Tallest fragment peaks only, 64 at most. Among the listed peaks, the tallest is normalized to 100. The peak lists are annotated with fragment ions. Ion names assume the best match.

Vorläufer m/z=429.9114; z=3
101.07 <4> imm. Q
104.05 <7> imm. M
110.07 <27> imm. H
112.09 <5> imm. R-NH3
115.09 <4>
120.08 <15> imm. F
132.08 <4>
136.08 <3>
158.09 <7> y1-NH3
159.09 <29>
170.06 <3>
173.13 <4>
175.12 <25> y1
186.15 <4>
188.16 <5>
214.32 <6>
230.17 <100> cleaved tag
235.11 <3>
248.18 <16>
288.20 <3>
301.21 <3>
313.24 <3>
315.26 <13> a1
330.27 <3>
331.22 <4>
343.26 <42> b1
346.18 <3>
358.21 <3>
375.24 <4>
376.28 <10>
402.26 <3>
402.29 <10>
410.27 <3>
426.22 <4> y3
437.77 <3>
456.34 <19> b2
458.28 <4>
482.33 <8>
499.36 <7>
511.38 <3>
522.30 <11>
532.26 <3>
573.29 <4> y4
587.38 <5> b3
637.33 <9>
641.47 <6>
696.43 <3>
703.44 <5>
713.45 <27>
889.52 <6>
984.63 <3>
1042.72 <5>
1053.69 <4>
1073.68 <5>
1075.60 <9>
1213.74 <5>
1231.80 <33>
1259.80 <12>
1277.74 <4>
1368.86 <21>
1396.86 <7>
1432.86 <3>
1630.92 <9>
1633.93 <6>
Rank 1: (tmt)-LLMQFNHR (98%)
PTMs: a TMT 6/10/11-plex tag on the N-terminus
Elemental formula: C55[13C]4H95N16[15N]O13S
Monoisotopic mass: 1286.7121 Da
Mass error: +0.2 ppm
Bond coverage: 6 of 7
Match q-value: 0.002
Protein's organism: Homo sapiens
Residues the ladder does not order: N6-H7

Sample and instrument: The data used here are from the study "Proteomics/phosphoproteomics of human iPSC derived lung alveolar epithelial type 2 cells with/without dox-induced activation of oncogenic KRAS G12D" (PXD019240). The sample derives from Homo sapiens. For digestion, trypsin was used. The data come from Q Exactive HF-X. Fragments with a clear isotope pattern were recalculated as singly charged ions.